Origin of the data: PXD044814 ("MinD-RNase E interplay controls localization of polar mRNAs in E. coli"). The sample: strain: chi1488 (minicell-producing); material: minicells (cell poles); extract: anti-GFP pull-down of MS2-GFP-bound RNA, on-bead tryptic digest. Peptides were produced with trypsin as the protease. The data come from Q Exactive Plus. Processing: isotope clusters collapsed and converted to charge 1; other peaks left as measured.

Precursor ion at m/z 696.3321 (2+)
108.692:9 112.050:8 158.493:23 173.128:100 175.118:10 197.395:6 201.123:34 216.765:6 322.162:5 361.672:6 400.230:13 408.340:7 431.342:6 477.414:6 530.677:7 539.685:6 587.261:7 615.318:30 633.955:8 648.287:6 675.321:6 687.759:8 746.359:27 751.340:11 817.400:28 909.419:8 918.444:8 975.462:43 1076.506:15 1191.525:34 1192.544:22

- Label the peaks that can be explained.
  175.118	y1
400.230	y3
615.318	y5
746.359	y6
817.400	y7
918.444	y8
975.462	y9
1076.506	y10
201.123	b2
587.261	y11-H2O^2
173.128	a2

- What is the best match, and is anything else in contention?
  SIDTGTAMTNPQR
Confidence: almost certain, 99%